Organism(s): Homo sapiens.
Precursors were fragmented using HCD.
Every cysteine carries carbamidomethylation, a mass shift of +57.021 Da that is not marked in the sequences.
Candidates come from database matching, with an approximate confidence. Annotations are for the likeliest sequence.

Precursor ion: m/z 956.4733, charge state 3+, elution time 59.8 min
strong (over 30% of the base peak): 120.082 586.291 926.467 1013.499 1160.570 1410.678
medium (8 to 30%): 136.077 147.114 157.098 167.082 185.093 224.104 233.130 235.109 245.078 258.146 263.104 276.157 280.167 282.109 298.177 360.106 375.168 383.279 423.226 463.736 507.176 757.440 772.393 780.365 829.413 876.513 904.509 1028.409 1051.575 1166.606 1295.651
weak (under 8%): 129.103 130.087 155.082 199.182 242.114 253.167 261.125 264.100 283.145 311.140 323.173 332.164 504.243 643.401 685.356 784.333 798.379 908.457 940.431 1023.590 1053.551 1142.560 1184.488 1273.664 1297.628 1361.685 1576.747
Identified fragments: 147.114 -> y1+, 276.157 -> y2+, 423.226 -> y3+, 586.291 -> y4+, 685.356 -> y5+, 772.393 -> y6+, 829.413 -> y7+, 926.467 -> y8+, 463.736 -> y8++, 1013.499 -> y9+, 1160.570 -> y10+, 1273.664 -> y11+, 383.279 -> b3+, 643.401 -> b5+, 757.440 -> b6+, 904.509 -> b7+, 1051.575 -> b8+, 1166.606 -> b9+, 1295.651 -> b10+, 1410.678 -> b11+, 129.103 -> y1-H2O+, 130.087 -> y1-NH3+, 258.146 -> y2-H2O+, 908.457 -> y8-H2O+, 1142.560 -> y10-H2O+, 1576.747 -> b13-H2O+, 199.182 -> a2+, 876.513 -> a7+, 1023.590 -> a8+, 155.082 -> int PG, 157.098 -> int PS-CO, 167.082 -> int PS-H2O, 185.093 -> int PS, 224.104 -> int SPG-H2O, 233.130 -> int PY-CO, 235.109 -> int FS, 242.114 -> int SPG, 245.078 -> int DE, 261.125 -> int PY, 263.104 -> int FD, 280.167 -> int PSI-H2O, 283.145 -> int YF-CO, 298.177 -> int PSI, 311.140 -> int YF, 332.164 -> int FSP, 360.106 -> int DED, 375.168 -> int PYN, 507.176 -> int FDED, 784.333 -> int PYNFFD, 120.082 -> immonium F, 136.077 -> immonium Y
Interpretation: LLRPYNFFDEDPSIFSPGSVYFEK
Confidence: near certain
Modifications: none; Chemical formula: C137H191N29O39; Cleavages seen: 19 of 23; Protein match: Amine oxidase [copper-containing] 2 (AOC2, O75106); Organism: Homo sapiens